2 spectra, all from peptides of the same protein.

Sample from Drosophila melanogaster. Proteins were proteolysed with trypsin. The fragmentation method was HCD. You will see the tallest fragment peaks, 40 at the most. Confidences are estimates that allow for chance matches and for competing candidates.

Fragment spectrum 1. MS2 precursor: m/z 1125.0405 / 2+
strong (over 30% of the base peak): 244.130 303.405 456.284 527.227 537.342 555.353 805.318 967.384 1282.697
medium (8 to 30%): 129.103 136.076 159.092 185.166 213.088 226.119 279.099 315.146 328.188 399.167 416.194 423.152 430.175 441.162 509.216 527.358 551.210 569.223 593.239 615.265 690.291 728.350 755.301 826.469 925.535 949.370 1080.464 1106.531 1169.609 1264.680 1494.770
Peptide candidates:
#1 VLDKVPSSVEDLPDWQYDGS: 99%
Fragment ions:
- 136.076: immonium Y
- 159.092: immonium W
- 185.166: a2
- 213.088: PD internal
- 244.130: DK internal
- 279.099: YD internal
- 315.146: WQ internal
- 328.188: b3
- 399.167: PDW internal
- 423.152: y4-18
- 430.175: DWQ internal
- 441.162: y4
- 456.284: b4
- 527.227: PDWQ internal
- 527.358: a5
- 537.342: b5-18
- 551.210: y5-18
- 555.353: b5
- 569.223: y5
- 593.239: DWQY internal
- 615.265: PSSVED internal
- 690.291: PDWQY internal
- 755.301: y6
- 805.318: PDWQYD internal
- 826.469: b8
- 925.535: b9
- 949.370: y8-18
- 967.384: y8
- 1080.464: y9
- 1169.609: b11
- 1264.680: b12-18
- 1282.697: b12
- 1494.770: b14

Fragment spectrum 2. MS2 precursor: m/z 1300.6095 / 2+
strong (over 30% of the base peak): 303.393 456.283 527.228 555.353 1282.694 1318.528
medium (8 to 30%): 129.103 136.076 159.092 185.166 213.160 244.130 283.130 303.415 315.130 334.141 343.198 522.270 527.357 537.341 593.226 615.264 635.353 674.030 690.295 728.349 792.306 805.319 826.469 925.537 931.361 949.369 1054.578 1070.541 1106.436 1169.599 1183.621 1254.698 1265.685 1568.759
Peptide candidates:
#1 VLDKVPSSVEDLPDWQYDGSSTY: 99%
Fragment ions:
- 136.076: immonium Y
- 159.092: immonium W
- 185.166: a2
- 213.160: b2
- 244.130: DK internal
- 283.130: y2
- 343.198: DKV internal
- 456.283: b4
- 527.228: PDWQ internal
- 527.357: a5
- 537.341: b5-18
- 555.353: b5
- 615.264: PSSVED internal
- 690.295: PDWQY internal
- 792.306: y7
- 805.319: PDWQYD internal
- 826.469: b8
- 925.537: b9
- 1054.578: b10
- 1106.436: y9
- 1169.599: b11
- 1254.698: a12
- 1282.694: b12
- 1318.528: y11

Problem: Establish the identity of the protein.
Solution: Glutamine synthetase 1, mitochondrial (Gs1, P20477).

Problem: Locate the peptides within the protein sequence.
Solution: VLDKVPSSVEDLPDWQYDGS (82-101), VLDKVPSSVEDLPDWQYDGSSTY (82-104).

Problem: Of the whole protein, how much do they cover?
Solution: 23 of 399 residues (6%).